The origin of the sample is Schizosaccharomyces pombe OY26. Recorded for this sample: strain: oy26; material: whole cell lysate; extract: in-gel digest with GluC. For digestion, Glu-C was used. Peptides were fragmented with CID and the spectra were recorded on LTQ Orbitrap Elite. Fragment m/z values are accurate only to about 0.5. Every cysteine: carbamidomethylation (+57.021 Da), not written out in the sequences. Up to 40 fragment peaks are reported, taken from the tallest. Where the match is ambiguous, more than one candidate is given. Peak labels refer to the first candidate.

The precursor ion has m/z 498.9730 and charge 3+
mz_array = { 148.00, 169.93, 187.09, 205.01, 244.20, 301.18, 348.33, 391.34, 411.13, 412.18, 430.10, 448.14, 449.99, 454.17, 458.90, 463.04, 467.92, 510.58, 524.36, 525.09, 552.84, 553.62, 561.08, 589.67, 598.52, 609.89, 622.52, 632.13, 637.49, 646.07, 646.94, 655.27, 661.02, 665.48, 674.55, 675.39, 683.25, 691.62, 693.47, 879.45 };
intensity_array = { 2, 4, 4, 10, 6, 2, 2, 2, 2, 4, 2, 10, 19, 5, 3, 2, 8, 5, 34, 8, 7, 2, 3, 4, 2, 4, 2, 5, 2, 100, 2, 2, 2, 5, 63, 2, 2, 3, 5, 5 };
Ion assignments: 148.00 y1 +E | 205.01 y2 +G | 448.14 y4 +GW | 561.08 y5 +I | 691.62 y13^2+ | 412.18 b4 | 693.47 b7 +PLA | 467.92 b9^2+ +KI | 524.36 b10^2+ +I | 552.84 b11^2+ +G | 646.07 b12^2+ +W | 449.99 b13^3+ +G | 430.10 y4-H2O | 674.55 b13^2+ or y6
Match: LGLKPLAKIIGWGE
ID confidence: 99%
Lower-ranked matches: -
Molecular formula: C72H119N17O17; Error: +0.1 ppm; Explained intensity: 76%; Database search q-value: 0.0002; Protein: Acetyl-CoA acetyltransferase (erg10, Q9UQW6); Residues: 270-283; Species: Schizosaccharomyces pombe; Precursor neutral mass: 1493.897 Da; Order not shown by the fragments: G2-K4, P5-A7, K8-I9